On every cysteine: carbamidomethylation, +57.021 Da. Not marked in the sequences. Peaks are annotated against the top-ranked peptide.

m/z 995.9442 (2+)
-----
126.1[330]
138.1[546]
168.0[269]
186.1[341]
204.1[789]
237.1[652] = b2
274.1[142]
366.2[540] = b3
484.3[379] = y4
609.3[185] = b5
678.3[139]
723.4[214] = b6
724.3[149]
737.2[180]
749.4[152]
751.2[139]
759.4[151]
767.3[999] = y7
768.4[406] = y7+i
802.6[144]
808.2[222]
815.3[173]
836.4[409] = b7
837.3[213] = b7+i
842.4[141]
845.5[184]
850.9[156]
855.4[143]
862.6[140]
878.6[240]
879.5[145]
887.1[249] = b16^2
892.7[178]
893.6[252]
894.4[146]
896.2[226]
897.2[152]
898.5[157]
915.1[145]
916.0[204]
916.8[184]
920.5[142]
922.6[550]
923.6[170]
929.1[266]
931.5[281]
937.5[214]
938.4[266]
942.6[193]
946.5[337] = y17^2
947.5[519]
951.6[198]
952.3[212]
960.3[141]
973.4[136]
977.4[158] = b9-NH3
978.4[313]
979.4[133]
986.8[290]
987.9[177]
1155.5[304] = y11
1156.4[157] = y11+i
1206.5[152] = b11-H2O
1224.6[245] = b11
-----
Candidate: VHENENIGTTEPGEHQEA [secure]
Modified residues: none
Elemental formula: C81H123N25O34
Cleavages seen: 9 of 17
Source protein: SPARC-like protein 1 (SPARCL1, Q14515)
Location: 390-407
Taxon: Homo sapiens
Neutral mass: 1989.874 Da
Cleavage: one end was not made by the enzyme

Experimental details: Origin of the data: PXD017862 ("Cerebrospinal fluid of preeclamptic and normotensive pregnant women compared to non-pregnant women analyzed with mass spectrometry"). The material is from Homo sapiens. Sample details: material: cerebrospinal fluid; clinical group: non-pregnant. The digestion used trypsin. Recorded with HCD fragmentation (instrument: Orbitrap Fusion Lumos). Fragment tolerance: 0.5 m/z.